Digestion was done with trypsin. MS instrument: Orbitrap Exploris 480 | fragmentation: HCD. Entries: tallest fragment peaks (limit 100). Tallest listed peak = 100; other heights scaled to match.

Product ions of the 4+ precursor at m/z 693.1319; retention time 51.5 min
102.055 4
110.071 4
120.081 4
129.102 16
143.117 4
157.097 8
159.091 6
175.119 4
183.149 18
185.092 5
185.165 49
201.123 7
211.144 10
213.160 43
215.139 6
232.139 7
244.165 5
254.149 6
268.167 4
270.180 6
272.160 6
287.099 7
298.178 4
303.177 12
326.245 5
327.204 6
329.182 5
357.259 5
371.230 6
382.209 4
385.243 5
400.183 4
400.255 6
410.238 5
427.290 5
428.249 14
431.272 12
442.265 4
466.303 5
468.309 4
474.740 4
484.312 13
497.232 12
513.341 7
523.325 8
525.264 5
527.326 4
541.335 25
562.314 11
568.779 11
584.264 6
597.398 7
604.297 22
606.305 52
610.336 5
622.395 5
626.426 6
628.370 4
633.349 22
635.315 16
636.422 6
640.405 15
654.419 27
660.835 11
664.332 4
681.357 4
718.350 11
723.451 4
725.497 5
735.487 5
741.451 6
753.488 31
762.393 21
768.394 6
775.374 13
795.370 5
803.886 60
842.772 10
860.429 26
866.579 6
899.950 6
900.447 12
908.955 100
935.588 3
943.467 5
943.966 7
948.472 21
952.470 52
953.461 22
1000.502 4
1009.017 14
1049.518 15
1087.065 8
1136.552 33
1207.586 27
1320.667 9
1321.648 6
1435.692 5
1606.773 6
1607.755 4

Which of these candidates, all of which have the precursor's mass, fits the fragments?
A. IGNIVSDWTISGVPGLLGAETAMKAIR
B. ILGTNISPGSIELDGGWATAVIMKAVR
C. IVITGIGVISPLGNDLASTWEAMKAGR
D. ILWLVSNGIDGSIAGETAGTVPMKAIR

Result: C, IVITGIGVISPLGNDLASTWEAMKAGR.

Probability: 99%
Annotated peaks: 908.96 = y17 2+ | 803.89 = y15 2+ | 606.31 = y17 3+ | 952.47 = y18 2+ | 185.17 = a2 | 213.16 = b2 | 1136.55 = y10 | 753.49 = b8 | 654.42 = b7 | 1207.59 = y11 | 860.43 = y16 2+ | 604.30 = y11 2+ | 633.35 = y6 | 762.39 = y7 | 948.47 = y8 | 183.15 = internal-PL-CO | 635.32 = y18 3+ | 129.10 = internal-GV-CO | 1049.52 = y9 | 1009.02 = y19 2+ | 484.31 = b5 | 775.37 = y14 2+ | 497.23 = internal-PLGND | 303.18 = y3 | 431.27 = y4 | 900.45 = y17-NH3 2+ | 660.84 = y12 2+ | 562.31 = y5 | 568.78 = y10 2+ | 718.35 = y13 2+ | 211.14 = internal-PL | 1320.67 = y12 | 1087.07 = y21 2+ | 157.10 = internal-GV | 201.12 = internal-IS | 597.40 = b6 | 287.10 = internal-GND | 232.14 = y2 | 943.97 = y18-NH3 2+ | 626.43 = a7 | 1606.77 = y15 | 159.09 = W immonium | 254.15 = internal-ITG-H2O | 272.16 = internal-ITG | 270.18 = internal-IGV | 327.20 = internal-GIGV | 899.95 = y17-H2O 2+ | 371.23 = internal-VITG | 215.14 = internal-IT | 866.58 = b9 | 725.50 = a8 | 525.26 = y9 2+ | 385.24 = internal-ITGI | 427.29 = b4 | 795.37 = y15-NH3 2+ | 185.09 = internal-SP | 326.25 = b3 | 943.47 = y18-H2O 2+ | 1435.69 = y13 | 466.30 = b5-H2O | 329.18 = internal-TGIG | 474.74 = y8 2+ | 175.12 = y1 | 382.21 = internal-PLGN | 268.17 = internal-PLG | 400.18 = internal-LGND | 298.18 = internal-ISP | 1000.50 = y19-NH3 2+ | 102.06 = E immonium | 935.59 = b10-H2O